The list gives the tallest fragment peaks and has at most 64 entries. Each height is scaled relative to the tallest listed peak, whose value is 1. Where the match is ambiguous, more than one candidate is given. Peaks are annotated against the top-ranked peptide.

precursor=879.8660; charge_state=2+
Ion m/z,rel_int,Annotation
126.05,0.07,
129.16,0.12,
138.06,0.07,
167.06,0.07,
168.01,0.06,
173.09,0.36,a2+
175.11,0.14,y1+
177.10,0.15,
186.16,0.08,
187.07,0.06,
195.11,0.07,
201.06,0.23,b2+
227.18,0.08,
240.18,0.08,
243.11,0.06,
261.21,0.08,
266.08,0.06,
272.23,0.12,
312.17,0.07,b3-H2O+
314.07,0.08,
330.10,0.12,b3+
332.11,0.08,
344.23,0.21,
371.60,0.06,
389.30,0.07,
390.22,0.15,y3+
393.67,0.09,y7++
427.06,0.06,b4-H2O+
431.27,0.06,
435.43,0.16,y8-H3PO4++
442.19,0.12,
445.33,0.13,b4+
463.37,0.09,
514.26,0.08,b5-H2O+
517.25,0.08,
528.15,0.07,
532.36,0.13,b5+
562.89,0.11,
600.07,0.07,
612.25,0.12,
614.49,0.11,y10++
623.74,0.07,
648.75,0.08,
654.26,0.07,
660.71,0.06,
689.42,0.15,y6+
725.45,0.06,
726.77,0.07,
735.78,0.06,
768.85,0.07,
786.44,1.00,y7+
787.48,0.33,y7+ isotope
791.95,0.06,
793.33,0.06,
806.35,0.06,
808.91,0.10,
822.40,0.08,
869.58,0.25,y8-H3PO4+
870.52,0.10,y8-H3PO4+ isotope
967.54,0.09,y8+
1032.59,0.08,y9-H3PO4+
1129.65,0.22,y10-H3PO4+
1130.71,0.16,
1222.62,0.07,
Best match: SLEDSPYT[Phospho]PPSDSQR
Confidence: 99%
Intensity explained: 53% | Backbone bonds with an ion: 9 of 14 | Protein match: WD repeat-containing protein 17 (WDR17, Q8IZU2) | Measured neutral mass: 1757.717 Da | Stretches of unproven order: S1-L2, P6-Y7, P10-D12, S13-Q14

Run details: Taxon: Homo sapiens. Experimental condition: material: fresh frozen brain tissue; clinical group: normal brain. Instrument for these spectra: Orbitrap Fusion Lumos. MS2 resolution: low (0.5 m/z tolerance).